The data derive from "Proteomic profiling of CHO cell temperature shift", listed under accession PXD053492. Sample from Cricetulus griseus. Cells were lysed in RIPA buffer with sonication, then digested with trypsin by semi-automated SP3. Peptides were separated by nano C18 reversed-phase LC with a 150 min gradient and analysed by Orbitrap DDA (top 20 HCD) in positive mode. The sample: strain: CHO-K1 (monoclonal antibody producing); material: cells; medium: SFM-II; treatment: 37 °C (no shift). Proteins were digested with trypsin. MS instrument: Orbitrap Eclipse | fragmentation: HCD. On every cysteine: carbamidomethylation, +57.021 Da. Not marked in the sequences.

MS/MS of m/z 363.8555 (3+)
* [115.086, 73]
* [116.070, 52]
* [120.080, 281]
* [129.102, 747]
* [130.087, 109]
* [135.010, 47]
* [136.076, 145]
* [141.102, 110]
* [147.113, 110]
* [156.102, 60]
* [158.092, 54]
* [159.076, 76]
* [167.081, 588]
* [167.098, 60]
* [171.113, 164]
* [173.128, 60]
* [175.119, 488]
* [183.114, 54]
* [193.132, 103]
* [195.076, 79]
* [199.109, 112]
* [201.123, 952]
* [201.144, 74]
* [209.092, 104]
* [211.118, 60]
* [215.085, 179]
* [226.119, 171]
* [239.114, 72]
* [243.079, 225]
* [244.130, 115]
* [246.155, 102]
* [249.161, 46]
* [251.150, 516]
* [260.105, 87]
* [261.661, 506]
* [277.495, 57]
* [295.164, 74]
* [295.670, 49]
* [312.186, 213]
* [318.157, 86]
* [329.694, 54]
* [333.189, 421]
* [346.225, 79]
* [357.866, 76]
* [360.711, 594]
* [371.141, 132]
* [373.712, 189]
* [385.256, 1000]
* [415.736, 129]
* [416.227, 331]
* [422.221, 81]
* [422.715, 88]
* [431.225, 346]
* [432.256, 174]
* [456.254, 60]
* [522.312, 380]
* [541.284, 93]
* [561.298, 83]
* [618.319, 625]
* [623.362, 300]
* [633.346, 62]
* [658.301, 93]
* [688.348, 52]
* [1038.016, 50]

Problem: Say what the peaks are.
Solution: 175.119: y1, 246.155: y2, 333.189: y3, 167.098: y3^2+, 432.256: y4, 561.298: y5, 618.319: y6, 373.712: y7^2+, 431.225: y8^2+, 658.301: b6, 158.092: y1-NH3, 422.221: y8-H2O^2+, 422.715: y8-NH3^2+, 201.123: a2

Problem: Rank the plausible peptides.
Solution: DIDKGEVSAR (secure)

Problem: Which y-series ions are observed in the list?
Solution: y1, y2, y3, y4, y5, y6, y7 and y8.

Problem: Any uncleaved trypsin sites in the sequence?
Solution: Missed cleavage count: 1; located after K4.